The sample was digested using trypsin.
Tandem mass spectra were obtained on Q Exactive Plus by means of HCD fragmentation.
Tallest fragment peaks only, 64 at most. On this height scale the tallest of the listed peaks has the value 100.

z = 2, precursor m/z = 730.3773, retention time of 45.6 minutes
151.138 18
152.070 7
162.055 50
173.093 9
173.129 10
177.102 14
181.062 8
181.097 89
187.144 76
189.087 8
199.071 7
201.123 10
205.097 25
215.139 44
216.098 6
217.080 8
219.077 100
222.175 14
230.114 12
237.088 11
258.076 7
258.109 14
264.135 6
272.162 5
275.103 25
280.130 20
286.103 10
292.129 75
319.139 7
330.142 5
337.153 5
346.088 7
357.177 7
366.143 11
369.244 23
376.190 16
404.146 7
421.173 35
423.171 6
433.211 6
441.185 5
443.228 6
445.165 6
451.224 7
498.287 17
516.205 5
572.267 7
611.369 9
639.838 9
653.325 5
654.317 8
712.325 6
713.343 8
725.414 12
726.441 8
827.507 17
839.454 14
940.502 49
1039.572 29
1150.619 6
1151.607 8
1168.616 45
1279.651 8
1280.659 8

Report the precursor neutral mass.
By the relation M = (m/z − 1.00728) × 2, M is 1458.740 Da.

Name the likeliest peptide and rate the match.
YQEVTNNLEFAK(+4.03) (confidence 0.99)

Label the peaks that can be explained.
151.138 y1; 222.175 y2; 264.135 a2; 275.103 b2-NH3; 292.129 b2; 330.142 internal TNN; 357.177 internal QEV; 369.244 y3; 404.146 b3-NH3; 421.173 b3; 443.228 internal TNNL; 498.287 y4; 611.369 y5; 639.838 y11-H2O(2+); 725.414 y6; 839.454 y7; 940.502 y8; 1039.572 y9; 1168.616 y10; 1279.651 y11-NH3; 1280.659 y11-NH3+i